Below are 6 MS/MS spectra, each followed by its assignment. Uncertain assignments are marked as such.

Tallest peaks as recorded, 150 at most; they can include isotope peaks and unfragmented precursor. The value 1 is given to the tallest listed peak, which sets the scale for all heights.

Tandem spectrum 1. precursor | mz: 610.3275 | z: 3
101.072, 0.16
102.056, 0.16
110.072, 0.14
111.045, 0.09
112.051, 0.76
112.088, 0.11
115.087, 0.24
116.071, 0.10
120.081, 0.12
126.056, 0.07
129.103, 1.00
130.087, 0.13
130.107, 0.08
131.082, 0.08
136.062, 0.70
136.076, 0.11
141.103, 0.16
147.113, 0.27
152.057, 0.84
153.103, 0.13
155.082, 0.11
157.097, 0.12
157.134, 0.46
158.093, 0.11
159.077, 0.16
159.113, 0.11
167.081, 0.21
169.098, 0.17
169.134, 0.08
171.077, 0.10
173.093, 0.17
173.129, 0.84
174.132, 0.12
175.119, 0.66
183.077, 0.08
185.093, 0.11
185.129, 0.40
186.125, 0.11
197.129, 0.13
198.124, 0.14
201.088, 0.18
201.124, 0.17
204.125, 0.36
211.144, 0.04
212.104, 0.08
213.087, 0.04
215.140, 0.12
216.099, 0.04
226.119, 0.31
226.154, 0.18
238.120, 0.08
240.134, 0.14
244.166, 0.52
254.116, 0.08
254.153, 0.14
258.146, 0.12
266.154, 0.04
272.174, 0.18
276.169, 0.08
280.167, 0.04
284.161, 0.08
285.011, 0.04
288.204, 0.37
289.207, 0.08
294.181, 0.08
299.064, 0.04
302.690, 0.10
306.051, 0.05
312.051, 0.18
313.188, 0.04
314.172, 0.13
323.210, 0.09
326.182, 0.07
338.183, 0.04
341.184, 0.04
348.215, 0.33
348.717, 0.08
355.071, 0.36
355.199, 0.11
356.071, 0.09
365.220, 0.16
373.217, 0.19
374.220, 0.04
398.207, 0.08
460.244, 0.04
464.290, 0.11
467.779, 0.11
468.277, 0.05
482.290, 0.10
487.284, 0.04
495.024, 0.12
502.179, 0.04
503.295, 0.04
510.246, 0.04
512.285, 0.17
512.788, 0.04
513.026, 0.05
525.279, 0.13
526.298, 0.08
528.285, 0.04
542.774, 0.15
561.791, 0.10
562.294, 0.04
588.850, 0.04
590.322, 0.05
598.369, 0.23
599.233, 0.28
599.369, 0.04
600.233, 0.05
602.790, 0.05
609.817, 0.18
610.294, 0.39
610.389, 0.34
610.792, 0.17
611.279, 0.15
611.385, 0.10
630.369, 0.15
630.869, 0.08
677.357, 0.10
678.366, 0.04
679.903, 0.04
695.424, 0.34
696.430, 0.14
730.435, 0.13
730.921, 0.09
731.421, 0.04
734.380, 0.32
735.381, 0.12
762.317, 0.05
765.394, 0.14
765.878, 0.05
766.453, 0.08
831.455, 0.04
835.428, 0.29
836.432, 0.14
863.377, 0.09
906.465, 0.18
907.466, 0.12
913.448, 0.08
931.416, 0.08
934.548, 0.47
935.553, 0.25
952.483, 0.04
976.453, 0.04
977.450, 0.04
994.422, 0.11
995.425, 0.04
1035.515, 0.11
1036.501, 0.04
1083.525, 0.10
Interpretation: ASITVT[Phospho]GGKPAAPPKPTR
P(correct): 90%
Other contenders: ASIT[Phospho]VTGGKPAAPPKPTR 5%
These differ only in where the modification sits.
Modified residues: phosphorylation on T6
Peak identities (first sequence): 112.088 (immonium R-NH3), 131.082 (a2), 158.093 (y1-NH3), 159.077 (b2), 175.119 (y1), 240.134 (int PAA), 244.166 (a3), 254.153 (b3-H2O), 276.169 (y2), 323.210 (int PPK), 348.215 (y6^2), 348.717 (y6^2 iso1), 355.199 (b4-H2O), 373.217 (y3), 374.220 (y3 iso1), 467.779 (y9^2), 468.277 (y9^2 iso1), 588.850 (y12^2), 598.369 (y5), 599.369 (y5 iso1), 630.369 (y13-H3PO4^2), 630.869 (y13-H3PO4^2 iso1), 679.903 (b15-H3PO4^2), 695.424 (y6), 696.430 (y6 iso1), 730.435 (y15-H3PO4^2), 766.453 (y7), 934.548 (y9), 935.553 (y9 iso1)

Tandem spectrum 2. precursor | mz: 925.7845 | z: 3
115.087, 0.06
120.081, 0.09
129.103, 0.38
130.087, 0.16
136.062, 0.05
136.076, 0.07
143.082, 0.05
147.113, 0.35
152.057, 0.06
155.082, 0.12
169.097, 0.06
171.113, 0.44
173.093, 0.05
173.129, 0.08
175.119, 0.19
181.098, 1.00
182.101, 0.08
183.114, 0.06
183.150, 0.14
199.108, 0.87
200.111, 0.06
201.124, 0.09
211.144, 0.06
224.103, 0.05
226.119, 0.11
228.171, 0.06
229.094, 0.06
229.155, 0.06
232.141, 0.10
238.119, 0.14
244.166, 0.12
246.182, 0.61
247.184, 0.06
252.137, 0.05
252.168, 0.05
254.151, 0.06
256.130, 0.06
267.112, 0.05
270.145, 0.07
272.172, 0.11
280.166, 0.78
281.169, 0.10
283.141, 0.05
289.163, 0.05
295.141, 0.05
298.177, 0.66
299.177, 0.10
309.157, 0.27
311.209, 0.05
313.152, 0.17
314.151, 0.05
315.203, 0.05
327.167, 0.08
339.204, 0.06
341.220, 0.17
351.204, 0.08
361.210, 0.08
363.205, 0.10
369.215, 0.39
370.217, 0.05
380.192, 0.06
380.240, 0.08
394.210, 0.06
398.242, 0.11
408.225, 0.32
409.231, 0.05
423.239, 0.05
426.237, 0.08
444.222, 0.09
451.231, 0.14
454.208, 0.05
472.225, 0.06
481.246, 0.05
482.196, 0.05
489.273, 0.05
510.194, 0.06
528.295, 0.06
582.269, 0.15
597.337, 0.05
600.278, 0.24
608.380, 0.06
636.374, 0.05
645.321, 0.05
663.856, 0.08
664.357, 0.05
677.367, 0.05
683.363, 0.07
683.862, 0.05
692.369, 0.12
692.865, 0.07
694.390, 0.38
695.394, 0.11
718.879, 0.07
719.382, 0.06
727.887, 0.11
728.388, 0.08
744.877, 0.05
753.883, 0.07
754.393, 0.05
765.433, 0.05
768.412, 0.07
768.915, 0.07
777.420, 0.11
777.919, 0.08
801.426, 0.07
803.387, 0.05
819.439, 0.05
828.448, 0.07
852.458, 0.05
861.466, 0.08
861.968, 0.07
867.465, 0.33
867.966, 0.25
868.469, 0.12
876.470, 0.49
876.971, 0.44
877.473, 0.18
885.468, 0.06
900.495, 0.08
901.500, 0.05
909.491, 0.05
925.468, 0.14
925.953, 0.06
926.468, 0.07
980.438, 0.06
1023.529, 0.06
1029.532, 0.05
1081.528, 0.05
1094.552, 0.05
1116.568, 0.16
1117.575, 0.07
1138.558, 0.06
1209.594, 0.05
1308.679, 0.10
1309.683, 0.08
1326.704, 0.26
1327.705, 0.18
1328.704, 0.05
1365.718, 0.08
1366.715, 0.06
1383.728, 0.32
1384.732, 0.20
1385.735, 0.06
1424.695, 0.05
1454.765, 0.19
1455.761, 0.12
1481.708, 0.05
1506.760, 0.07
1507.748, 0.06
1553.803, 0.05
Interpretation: ATS[Phospho]AVSGTSGNTVAAAIAAANGSAPPANAPK
P(correct): 50%
Other contenders: AT[Phospho]SAVSGTSGNTVAAAIAAANGSAPPANAPK 20%; ATSAVS[Phospho]GTSGNTVAAAIAAANGSAPPANAPK 10%; something unlisted 20%
These differ only in where the modification sits.
Peak identities (first sequence): 129.103 (y1-H2O), 130.087 (y1-NH3), 147.113 (y1), 155.082 (b2-H2O), 173.093 (b2), 244.166 (y2), 298.177 (y3-NH3), 299.177 (y3-NH3 iso1), 313.152 (b4-H3PO4), 315.203 (y3), 510.194 (b5), 597.337 (y6), 677.367 (y7-NH3), 694.390 (y7), 695.394 (y7 iso1), 765.433 (y8), 852.458 (y9), 1023.529 (y11), 1094.552 (y12)

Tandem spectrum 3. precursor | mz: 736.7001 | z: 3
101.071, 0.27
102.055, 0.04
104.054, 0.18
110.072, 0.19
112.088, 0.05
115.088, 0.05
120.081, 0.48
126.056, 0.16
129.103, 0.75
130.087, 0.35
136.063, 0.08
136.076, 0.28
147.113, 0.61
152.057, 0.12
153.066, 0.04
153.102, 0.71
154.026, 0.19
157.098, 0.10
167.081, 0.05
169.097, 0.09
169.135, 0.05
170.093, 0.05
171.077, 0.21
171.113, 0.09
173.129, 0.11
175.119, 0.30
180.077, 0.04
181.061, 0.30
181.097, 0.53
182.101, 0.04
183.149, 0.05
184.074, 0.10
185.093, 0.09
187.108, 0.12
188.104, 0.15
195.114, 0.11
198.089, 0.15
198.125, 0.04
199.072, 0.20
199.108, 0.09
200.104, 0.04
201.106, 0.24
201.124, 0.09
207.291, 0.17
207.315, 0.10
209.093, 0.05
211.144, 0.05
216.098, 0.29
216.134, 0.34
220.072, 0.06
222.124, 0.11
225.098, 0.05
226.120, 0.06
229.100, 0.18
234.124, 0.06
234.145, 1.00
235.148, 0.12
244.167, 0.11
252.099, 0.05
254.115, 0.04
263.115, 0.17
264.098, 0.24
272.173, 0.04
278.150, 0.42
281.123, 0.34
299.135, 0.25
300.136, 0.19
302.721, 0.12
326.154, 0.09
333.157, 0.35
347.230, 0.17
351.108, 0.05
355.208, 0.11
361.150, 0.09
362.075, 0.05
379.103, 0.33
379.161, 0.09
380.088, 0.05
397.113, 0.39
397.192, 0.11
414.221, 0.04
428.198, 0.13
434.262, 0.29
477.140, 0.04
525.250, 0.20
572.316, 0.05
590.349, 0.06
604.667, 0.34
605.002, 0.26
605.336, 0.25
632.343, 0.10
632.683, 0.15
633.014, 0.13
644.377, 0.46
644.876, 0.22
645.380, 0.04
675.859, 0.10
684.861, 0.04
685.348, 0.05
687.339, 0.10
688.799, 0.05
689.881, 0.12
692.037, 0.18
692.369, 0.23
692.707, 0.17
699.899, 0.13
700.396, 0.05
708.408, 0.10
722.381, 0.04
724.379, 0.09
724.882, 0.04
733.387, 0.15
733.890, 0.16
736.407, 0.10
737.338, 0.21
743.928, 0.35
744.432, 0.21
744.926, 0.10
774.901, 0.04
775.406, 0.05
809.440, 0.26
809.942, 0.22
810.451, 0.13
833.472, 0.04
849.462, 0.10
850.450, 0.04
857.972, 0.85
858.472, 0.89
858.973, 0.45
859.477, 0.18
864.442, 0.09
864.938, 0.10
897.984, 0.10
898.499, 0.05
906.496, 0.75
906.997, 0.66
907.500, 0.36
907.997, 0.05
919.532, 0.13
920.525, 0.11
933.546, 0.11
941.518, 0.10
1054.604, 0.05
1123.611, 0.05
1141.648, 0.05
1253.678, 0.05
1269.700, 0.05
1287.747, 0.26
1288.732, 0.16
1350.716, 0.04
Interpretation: QST[Phospho]PPMAQPTRPVFGVSLSK
P(correct): 98%
Modified residues: phosphorylation on T3
Peak identities: 101.071 (a1), 104.054 (immonium M), 112.088 (immonium R-NH3), 120.081 (immonium F), 129.103 (y1-H2O), 130.087 (y1-NH3), 147.113 (y1), 157.098 (int GV), 169.097 (int VS-H2O), 171.113 (int PT-CO), 173.129 (int SL-CO), 181.097 (int PT-H2O), 182.101 (int PT-H2O iso1), 187.108 (int VS), 188.104 (a2), 195.114 (int PP), 198.089 (b2-H2O), 198.125 (int QP-CO), 199.072 (b2-NH3), 199.108 (int PT), 200.104 (int AQ), 201.106 (int PM-CO), 201.124 (int SL), 216.098 (b2), 216.134 (y2-H2O), 226.120 (int QP), 229.100 (int PM), 234.145 (y2), 235.148 (y2 iso1), 299.135 (b3-H3PO4), 300.136 (int PMA), 326.154 (int PPM), 347.230 (y3), 355.208 (int PTR), 379.103 (b3-H2O), 380.088 (b3-NH3), 397.113 (b3), 397.192 (int PPMA), 428.198 (int PMAQ), 434.262 (y4), 477.140 (b4-NH3), 525.250 (int PPMAQ), 590.349 (y6), 604.667 (y17^3), 605.002 (y17^3 iso1), 605.336 (y17^3 iso2), 644.377 (y12^2), 644.876 (y12^2 iso1), 645.380 (y12^2 iso2), 699.899 (y13-NH3^2), 700.396 (y13-NH3^2 iso1), 708.408 (y13^2), 743.928 (y14^2), 744.432 (y14^2 iso1), 809.440 (y15^2), 809.942 (y15^2 iso1), 810.451 (y15^2 iso2), 849.462 (y16-NH3^2), 857.972 (y16^2), 858.472 (y16^2 iso1), 858.973 (y16^2 iso2), 859.477 (y16^2 iso3), 897.984 (y17-NH3^2), 906.496 (y17^2), 906.997 (y17^2 iso1), 907.500 (y17^2 iso2), 907.997 (y17^2 iso3), 933.546 (y9), 1287.747 (y12)

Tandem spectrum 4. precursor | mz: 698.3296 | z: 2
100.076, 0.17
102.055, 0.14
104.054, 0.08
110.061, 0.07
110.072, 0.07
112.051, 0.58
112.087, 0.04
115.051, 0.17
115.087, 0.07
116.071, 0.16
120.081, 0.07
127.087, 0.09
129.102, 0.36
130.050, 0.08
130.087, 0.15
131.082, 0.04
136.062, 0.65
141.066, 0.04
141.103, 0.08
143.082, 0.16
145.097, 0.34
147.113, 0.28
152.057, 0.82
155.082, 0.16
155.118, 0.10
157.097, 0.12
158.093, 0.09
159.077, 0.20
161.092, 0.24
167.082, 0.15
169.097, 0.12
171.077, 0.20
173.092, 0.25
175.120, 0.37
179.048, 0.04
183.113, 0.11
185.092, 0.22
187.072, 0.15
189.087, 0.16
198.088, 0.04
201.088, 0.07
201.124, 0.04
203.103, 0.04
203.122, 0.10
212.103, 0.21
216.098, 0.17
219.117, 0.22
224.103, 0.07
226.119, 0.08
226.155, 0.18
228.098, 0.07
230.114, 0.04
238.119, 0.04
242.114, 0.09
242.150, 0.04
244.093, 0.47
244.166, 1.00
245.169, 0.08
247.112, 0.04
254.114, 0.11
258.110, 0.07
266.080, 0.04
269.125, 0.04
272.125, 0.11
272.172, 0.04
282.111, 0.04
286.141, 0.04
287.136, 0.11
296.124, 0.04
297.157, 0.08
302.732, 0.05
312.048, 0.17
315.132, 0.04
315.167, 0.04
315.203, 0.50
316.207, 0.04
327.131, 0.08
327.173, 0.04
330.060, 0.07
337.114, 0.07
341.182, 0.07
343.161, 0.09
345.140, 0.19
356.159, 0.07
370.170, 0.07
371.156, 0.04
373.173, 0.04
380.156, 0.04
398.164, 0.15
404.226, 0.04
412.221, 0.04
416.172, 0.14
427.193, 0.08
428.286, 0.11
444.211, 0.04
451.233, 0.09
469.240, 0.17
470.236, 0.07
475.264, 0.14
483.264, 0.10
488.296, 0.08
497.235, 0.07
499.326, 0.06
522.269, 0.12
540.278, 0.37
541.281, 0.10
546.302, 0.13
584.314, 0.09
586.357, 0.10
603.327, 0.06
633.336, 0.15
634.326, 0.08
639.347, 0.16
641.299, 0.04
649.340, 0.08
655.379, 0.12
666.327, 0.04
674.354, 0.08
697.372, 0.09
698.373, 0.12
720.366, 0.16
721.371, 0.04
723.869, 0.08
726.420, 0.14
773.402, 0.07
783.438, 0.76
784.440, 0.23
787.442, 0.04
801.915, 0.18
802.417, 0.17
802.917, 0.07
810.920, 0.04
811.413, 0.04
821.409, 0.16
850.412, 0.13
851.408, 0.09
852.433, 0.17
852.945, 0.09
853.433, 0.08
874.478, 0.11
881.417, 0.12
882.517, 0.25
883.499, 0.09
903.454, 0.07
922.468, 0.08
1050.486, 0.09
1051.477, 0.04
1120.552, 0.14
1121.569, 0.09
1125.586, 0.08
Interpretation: ATGGEVGAS[Phospho]SALAPK
P(correct): 95%
Modified residues: phosphorylation on S9
Peak identities: 102.055 (immonium E), 129.102 (y1-H2O), 130.087 (y1-NH3), 145.097 (a2), 147.113 (y1), 155.082 (b2-H2O), 173.092 (b2), 198.088 (int TGG-H2O), 212.103 (b3-H2O), 216.098 (int TGG), 226.155 (y2-H2O), 230.114 (b3), 244.093 (int GGE), 244.166 (y2), 245.169 (y2 iso1), 269.125 (b4-H2O), 286.141 (int GEV), 287.136 (b4), 315.203 (y3), 316.207 (y3 iso1), 343.161 (int GGEV), 345.140 (int TGGE), 398.164 (b5-H2O), 428.286 (y4), 497.235 (b6-H2O), 499.326 (y5), 586.357 (y6), 649.340 (precursor-H3PO4^2), 655.379 (y7-H3PO4), 726.420 (y8-H3PO4), 783.438 (y9-H3PO4), 784.440 (y9-H3PO4 iso1), 881.417 (y9), 1125.586 (y13-H3PO4)

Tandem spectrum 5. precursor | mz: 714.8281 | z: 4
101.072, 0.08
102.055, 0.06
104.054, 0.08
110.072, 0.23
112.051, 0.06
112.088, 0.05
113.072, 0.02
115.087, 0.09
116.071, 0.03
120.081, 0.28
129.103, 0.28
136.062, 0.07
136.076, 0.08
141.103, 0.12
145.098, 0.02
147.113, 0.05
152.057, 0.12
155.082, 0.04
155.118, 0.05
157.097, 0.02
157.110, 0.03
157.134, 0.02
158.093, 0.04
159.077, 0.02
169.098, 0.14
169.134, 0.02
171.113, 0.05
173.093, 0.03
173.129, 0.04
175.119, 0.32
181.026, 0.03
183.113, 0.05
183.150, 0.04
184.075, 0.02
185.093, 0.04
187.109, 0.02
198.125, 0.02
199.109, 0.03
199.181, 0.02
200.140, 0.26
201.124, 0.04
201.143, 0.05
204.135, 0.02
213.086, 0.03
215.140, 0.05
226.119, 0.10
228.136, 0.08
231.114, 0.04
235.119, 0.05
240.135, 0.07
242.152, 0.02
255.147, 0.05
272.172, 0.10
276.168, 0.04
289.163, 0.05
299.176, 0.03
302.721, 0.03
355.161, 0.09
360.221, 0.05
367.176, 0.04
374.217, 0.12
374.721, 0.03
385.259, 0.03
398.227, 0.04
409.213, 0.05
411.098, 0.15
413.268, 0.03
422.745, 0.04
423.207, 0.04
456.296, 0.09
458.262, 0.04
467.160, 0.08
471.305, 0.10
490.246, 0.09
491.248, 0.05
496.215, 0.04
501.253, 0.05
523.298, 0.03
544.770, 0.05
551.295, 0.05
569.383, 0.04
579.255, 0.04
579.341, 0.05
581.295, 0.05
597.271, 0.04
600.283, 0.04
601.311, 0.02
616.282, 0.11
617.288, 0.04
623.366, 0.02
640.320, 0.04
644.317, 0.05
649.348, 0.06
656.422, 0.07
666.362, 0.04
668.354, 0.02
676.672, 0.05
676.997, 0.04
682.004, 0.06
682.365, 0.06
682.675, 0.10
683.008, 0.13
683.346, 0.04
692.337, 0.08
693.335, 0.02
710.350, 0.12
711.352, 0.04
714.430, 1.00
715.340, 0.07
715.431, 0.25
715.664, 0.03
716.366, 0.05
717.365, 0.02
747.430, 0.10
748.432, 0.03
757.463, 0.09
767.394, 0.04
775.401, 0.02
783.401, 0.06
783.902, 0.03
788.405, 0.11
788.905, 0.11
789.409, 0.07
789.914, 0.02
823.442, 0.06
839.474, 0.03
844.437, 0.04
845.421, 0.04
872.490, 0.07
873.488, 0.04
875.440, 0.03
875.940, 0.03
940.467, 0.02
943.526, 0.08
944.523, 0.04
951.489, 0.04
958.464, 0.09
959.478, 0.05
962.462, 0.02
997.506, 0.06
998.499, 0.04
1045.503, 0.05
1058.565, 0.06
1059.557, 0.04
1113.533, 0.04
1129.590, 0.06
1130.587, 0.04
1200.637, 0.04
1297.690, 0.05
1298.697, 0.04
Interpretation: TAGHETLIAGMQDKPSTT[Phospho]PTTS[Phospho]PAKR
P(correct): 35%
Other contenders: TAGHETLIAGMQDKPS[Phospho]TTPTTS[Phospho]PAKR 10%; TAGHETLIAGMQDKPS[Phospho]TT[Phospho]PTTSPAKR 10%; TAGHETLIAGMQDKPST[Phospho]TPTTS[Phospho]PAKR 10%; something unlisted 35%
These differ only in where the modification sits.
Peak identities (first sequence): 101.072 (immonium Q), 102.055 (immonium E), 104.054 (immonium M), 110.072 (immonium H), 112.088 (immonium R-NH3), 145.098 (a2), 155.082 (b2-H2O), 157.110 (y1-H2O), 158.093 (y1-NH3), 173.093 (b2), 175.119 (y1), 367.176 (b4), 471.305 (y4), 496.215 (b5), 579.255 (b6-H2O), 597.271 (b6), 692.337 (b7-H2O), 693.335 (b7-H2O iso1), 710.350 (b7), 711.352 (b7 iso1), 823.442 (b8), 839.474 (y8-H3PO4), 951.489 (b10)

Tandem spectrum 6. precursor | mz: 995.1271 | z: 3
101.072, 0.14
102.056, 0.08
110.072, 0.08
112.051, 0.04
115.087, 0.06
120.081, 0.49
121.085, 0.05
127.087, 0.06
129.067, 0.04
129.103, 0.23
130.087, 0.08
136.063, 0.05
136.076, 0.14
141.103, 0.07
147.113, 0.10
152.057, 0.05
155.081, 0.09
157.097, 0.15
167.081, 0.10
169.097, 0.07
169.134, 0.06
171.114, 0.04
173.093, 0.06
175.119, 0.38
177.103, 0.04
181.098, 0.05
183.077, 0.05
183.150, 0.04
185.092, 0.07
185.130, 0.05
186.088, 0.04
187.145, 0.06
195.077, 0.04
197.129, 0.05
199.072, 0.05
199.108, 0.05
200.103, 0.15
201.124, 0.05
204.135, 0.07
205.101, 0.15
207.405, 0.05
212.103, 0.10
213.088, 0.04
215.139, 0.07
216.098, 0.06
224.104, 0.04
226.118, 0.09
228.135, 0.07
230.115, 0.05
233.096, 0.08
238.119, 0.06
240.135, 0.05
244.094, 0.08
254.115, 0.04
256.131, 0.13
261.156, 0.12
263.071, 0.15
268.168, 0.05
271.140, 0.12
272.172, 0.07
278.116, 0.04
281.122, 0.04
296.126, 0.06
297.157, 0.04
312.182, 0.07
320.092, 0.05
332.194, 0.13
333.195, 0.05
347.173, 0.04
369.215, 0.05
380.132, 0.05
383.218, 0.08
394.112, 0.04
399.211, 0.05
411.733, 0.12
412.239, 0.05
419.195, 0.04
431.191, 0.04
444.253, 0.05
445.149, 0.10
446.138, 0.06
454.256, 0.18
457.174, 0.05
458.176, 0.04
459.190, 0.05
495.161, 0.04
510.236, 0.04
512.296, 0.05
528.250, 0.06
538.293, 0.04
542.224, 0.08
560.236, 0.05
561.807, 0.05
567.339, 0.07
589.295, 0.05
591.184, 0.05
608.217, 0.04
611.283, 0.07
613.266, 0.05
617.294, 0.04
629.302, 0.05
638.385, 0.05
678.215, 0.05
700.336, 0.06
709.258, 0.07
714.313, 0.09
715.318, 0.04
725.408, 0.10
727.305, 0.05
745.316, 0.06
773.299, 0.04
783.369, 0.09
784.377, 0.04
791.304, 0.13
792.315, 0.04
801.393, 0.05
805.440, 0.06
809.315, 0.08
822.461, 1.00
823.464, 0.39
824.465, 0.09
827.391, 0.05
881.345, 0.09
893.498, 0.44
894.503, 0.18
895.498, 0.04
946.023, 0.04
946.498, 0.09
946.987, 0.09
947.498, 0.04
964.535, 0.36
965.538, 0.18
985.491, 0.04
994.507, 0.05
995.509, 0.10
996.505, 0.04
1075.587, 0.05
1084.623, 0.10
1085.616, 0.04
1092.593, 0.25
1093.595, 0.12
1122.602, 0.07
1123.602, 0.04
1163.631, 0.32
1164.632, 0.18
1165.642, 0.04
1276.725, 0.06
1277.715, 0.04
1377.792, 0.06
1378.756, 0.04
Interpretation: TMM[Oxidation]DGGSLPS[Phospho]PTYTATIAQAAPSAIAAHR
P(correct): 50%
Other contenders: TMM[Oxidation]DGGSLPSPTYT[Phospho]ATIAQAAPSAIAAHR 15%; TMM[Oxidation]DGGSLPSPTYTAT[Phospho]IAQAAPSAIAAHR 15%; TMM[Oxidation]DGGSLPSPT[Phospho]YTATIAQAAPSAIAAHR 10%; something unlisted 10%
These differ only in where the modification sits.
Peak identities (first sequence): 101.072 (immonium Q), 110.072 (immonium H), 136.076 (immonium Y), 141.103 (int AP-CO), 155.081 (int TA-H2O), 157.097 (int PS-CO), 167.081 (int PS-H2O), 169.097 (int AP), 171.114 (int PT-CO), 173.093 (int TA), 175.119 (y1), 181.098 (int PT-H2O), 185.092 (int PS), 185.130 (int IA), 187.145 (int TI-CO), 197.129 (int TI-H2O), 199.108 (int PT), 200.103 (int AQ), 201.124 (int SL), 205.101 (a2), 215.139 (int TI), 233.096 (b2), 238.119 (int APS-H2O), 240.135 (int AAP), 256.131 (int APS), 263.071 (int M[Oxidation]D), 271.140 (int AQA), 312.182 (y2), 320.092 (int M[Oxidation]DG), 369.215 (int PSAI), 380.132 (b3), 383.218 (y3), 394.112 (int MM[Oxidation]D), 411.733 (y8^2), 454.256 (y4), 495.161 (b4), 538.293 (y11-NH3^2), 567.339 (y5), 591.184 (b6-H2O), 725.408 (y7), 745.316 (b8-CH4SO), 791.304 (b8-H2O), 805.440 (y8-NH3), 809.315 (b8), 822.461 (y8), 823.464 (y8 iso1), 824.465 (y8 iso2), 893.498 (y9), 894.503 (y9 iso1), 964.535 (y10), 965.538 (y10 iso1), 1092.593 (y11), 1093.595 (y11 iso1), 1163.631 (y12), 1164.632 (y12 iso1), 1165.642 (y12 iso2), 1276.725 (y13)

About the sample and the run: Species of origin: Neurospora crassa. Digestion of the proteins employed trypsin. The measurements were made on Q Exactive.